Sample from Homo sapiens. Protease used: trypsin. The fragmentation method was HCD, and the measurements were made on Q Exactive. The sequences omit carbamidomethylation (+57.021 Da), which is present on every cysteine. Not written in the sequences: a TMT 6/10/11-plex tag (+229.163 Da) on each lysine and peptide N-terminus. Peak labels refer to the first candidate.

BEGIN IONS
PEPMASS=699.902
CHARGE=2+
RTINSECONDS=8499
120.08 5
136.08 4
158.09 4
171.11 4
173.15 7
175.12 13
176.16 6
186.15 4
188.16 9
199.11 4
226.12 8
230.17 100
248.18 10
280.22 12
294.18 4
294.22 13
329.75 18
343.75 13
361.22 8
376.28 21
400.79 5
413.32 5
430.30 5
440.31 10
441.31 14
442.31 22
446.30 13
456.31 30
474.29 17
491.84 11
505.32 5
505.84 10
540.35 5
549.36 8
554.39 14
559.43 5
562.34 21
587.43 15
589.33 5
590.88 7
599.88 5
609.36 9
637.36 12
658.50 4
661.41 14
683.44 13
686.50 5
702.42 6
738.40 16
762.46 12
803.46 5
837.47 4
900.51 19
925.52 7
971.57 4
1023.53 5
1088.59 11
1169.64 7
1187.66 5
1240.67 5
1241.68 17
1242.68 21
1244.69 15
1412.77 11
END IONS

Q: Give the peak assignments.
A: 376.28: y1+ +K, 505.32: y2+ +E, 562.34: y3+ +G, 661.41: y4+ +V, 762.46: y5+ +T, 925.52: y6+ +Y, 474.29: b2+ +PF, 637.36: b3+ +Y, 738.40: b4+ +T, 837.47: b5+ +V, 1023.53: b7+ +GE, 446.30: a2+, 609.36: a3+, 120.08: immonium F, 136.08: immonium Y, 230.17: intact tag

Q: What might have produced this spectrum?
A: {"PFYTVGEK": 0.99}

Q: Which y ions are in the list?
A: y1, y2, y3, y4, y5 and y6.